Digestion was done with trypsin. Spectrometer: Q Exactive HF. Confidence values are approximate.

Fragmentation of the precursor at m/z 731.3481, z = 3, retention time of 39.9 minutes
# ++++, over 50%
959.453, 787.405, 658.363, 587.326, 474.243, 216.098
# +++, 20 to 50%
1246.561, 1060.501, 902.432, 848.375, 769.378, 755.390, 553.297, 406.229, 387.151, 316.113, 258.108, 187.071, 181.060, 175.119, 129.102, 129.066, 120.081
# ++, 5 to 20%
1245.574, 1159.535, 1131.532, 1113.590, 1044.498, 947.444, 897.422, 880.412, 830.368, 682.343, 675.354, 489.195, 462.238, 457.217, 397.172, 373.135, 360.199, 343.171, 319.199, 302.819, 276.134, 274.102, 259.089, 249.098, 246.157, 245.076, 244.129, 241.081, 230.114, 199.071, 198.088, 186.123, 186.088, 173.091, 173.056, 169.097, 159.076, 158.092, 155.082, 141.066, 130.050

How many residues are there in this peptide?
Length: 21 residues.

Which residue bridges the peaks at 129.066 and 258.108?
The match is glutamate (E): gap 129.042, residue mass 129.043.

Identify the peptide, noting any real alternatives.
AGEEFGKEVNATGDEAINNAR (99%)

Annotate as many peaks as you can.
imm. F (120.081), b2 (129.066), int. TG-H2O (141.066), int. AT-H2O (155.082), y1-NH3 (158.092), int. TG (159.076), int. GD (173.056), int. AT (173.091), y1 (175.119), int. NA (186.088), int. GK (186.123), int. GE (187.071), a3 (230.114), int. DE (245.076), y2 (246.157), b3 (258.108), int. TGD (274.102), int. GEE (316.113), y3-NH3 (343.171), y3 (360.199), int. GDEA (373.135), b4 (387.151), y4-NH3 (457.217), y4 (474.243), y5 (587.326), y6 (658.363), y7 (787.405), b8-H2O (830.368), b8 (848.375), y8 (902.432), b9 (947.444), y9 (959.453), y10 (1060.501), y11 (1131.532), y12 (1245.574)

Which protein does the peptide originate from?
Calcofluor white hypersensitive protein (ALT_1797, A0AAN4T7Y6, Aspergillus lentulus), residues 56 to 76; the same sequence is also encoded elsewhere (other genes: 2).